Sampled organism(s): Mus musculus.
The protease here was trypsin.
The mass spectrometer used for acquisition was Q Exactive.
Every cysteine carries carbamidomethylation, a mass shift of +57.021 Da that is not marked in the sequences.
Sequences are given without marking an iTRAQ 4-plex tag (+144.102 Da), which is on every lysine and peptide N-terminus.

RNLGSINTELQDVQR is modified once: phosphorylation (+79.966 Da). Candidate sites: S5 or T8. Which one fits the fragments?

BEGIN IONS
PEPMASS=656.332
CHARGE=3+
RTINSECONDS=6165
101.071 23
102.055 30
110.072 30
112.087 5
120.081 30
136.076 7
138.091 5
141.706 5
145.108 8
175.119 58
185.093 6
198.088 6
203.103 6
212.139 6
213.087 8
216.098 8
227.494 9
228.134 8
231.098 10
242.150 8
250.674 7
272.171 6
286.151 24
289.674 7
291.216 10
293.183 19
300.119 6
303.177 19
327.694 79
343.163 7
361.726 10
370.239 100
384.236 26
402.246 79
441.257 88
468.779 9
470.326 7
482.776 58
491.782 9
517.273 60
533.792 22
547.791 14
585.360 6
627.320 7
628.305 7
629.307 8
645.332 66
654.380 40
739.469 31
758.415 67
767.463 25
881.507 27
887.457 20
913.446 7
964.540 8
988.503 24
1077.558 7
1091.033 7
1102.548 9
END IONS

The position is S5, as in RNLGS(+79.97)INTELQDVQR. Putting the modification on S5 matches y8 at 988.503 and y9 at 1102.548; putting it on T8 does not.

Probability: 0.99
Assignments: 101.071 -> Imm-Q; 102.055 -> Imm-E; 112.087 -> Imm-R-NH3; 145.108 -> intact tag; 175.119 -> y1; 198.088 -> NT-H2O internal; 203.103 -> TE-CO internal; 213.087 -> TE-H2O internal; 216.098 -> NT internal; 228.134 -> NL internal; 231.098 -> TE internal; 242.150 -> LQ internal; 286.151 -> y2-NH3; 293.183 -> b4++; 303.177 -> y2; 327.694 -> b5-H3PO4++; 343.163 -> QDV internal; 384.236 -> b6-H3PO4++; 402.246 -> y3; 441.257 -> b7-H3PO4++; 491.782 -> b8-H3PO4++; 517.273 -> y4; 585.360 -> b4; 627.320 -> y5-H2O; 628.305 -> y5-NH3; 645.332 -> y5; 654.380 -> b5-H3PO4; 758.415 -> y6; 767.463 -> b6-H3PO4; 881.507 -> b7-H3PO4; 887.457 -> y7; 988.503 -> y8; 1102.548 -> y9